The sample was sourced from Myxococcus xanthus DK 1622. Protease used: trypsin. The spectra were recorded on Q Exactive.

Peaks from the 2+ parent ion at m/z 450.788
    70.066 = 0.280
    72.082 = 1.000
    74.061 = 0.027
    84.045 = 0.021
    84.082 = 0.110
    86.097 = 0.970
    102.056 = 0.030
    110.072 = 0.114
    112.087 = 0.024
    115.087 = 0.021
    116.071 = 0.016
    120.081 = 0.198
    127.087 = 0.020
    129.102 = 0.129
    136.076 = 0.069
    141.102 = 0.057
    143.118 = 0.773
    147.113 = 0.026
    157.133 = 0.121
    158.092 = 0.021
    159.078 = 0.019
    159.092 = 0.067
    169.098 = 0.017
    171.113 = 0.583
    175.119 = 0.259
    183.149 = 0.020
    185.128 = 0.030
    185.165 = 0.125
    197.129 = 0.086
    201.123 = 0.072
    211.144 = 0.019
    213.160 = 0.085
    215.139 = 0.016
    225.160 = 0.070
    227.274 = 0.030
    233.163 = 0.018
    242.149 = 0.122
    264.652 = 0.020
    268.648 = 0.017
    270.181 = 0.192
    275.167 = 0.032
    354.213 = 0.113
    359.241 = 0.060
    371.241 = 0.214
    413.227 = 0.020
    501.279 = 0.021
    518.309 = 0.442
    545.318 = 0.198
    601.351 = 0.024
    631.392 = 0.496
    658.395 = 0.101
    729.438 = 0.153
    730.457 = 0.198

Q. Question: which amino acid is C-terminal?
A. Residue: arginine (R).

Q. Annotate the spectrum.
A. immonium P 70.07, immonium V 72.08, immonium L/I 86.10, immonium R-NH3 112.09, immonium F 120.08, a2 143.12, y1-NH3 158.09, b2 171.11, y1 175.12, int LV-CO 185.17, int PV 197.13, int LV 213.16, b3 270.18, y3-NH3 354.21, y3 371.24, y4-NH3 501.28, y4 518.31, y5 631.39, y6 730.46

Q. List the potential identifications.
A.
#1 GLVLFPVR - 99%
Probably co-isolated: GLALWLAR (2+, m/z 450.28): b3 242.15, y3 359.24, y4 545.32, y6 729.44